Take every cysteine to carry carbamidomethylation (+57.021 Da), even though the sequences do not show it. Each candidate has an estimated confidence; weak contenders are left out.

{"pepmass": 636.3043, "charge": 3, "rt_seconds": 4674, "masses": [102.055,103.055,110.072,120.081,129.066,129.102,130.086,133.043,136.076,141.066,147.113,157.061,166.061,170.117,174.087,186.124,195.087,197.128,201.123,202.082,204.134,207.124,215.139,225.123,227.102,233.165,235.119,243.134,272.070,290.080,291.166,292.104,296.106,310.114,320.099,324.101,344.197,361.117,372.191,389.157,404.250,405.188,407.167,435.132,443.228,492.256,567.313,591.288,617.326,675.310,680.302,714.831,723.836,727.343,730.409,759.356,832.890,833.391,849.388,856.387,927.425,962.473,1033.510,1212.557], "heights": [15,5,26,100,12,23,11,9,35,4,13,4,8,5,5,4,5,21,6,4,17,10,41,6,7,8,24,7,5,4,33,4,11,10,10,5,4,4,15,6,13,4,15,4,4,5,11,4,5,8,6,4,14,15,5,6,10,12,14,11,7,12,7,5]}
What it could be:
- ELFAPHGDIAECYLSGK, 0.99
PTMs: only the fixed ones; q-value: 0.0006; Observed mass: 1905.891 Da; Order taken from the database: E1-L2, G7-I9
Matched peaks: a1 (102.055), Imm-H (110.072), Imm-F (120.081), y1-H2O (129.102), y1-NH3 (130.086), Imm-C(cam) (133.043), Imm-Y (136.076), y1 (147.113), y2-H2O (186.124), int. HG (195.087), int. LS (201.123), y2 (204.134), int. PH-CO (207.124), a2 (215.139), b2-H2O (225.123), int. PH (235.119), b2 (243.134), int. EC-H2O (272.070), int. EC (290.080), y3 (291.166), int. CY-CO (296.106), int. HGD (310.114), int. CY (324.101), int. AEC (361.117), b3-H2O (372.191), y4 (404.250), int. PHGD (407.167), b4-H2O (443.228), y5 (567.313), int. PHGDIA (591.288), y12++ (675.310), y13-H2O++ (714.831), y13++ (723.836), y6 (727.343), y14++ (759.356), y15++ (832.890), y15++ M+1 (833.391), b8-H2O (849.388), y7 (856.387), y8 (927.425), b9-H2O (962.473), b10-H2O (1033.510), y11 (1212.557)

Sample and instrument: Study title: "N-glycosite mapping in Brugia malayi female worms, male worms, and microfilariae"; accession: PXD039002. The material is from Brugia malayi. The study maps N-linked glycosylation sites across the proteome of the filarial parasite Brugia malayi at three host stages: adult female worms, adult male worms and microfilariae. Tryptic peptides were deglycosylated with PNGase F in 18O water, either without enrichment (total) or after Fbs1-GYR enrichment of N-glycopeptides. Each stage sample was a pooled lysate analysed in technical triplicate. Experimental condition: material: microfilariae; time: microfilariae; treatment: PNGase F deglycosylation in 18O water; extract: total tryptic peptides (no enrichment). enzyme=trypsin. Fragmentation by HCD; spectra measured on Q Exactive.